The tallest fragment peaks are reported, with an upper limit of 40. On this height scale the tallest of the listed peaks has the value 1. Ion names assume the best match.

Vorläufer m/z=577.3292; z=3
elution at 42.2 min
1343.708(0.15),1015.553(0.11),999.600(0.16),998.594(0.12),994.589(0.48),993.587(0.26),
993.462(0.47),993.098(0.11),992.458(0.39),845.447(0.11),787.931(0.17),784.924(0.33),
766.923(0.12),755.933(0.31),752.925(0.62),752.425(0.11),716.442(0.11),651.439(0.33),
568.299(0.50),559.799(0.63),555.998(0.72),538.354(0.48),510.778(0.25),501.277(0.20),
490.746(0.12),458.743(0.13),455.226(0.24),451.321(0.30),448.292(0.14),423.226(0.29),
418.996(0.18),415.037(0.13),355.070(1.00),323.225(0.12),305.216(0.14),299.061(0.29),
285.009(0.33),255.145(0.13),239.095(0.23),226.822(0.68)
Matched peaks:
* 305.216 = whole tag
* 451.321 = y1+
* 455.226 = b5++
* 490.746 = b6++
* 538.354 = y2+
* 555.998 = prec-CH4SO+++
* 651.439 = y3+
* 845.447 = b5-CH4SO+
* 1015.553 = b7-CH4SO+
Ranked matches:
1) (tmtpro)-RGEM(ox)DAVISK(tmtpro) 90%
Modified residues: a TMTpro tag on the N-terminus, oxidation on M4 and a TMTpro tag on K10; Explained intensity: 22%; Bonds covered: 5 of 9; From protein: Gliding motility protein (B9G79_07330, A0A1Z3N7G1); Residues: 70-79; Taxon: Bdellovibrio bacteriovorus; Precursor neutral mass: 1728.966 Da; Stretches of unproven order: R1-D5

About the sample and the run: Species sampled: Bdellovibrio bacteriovorus HD100. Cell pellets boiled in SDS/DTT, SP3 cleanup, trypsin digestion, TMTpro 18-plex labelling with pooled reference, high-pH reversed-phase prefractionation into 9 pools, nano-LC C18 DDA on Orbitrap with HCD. Conditions of this sample: strain: HD100 and K-12 MG1655; material: cell pellet; genotype: wild type; medium: Ca/HEPES buffer. Protein cleavage by trypsin. Measured on Orbitrap Fusion Lumos.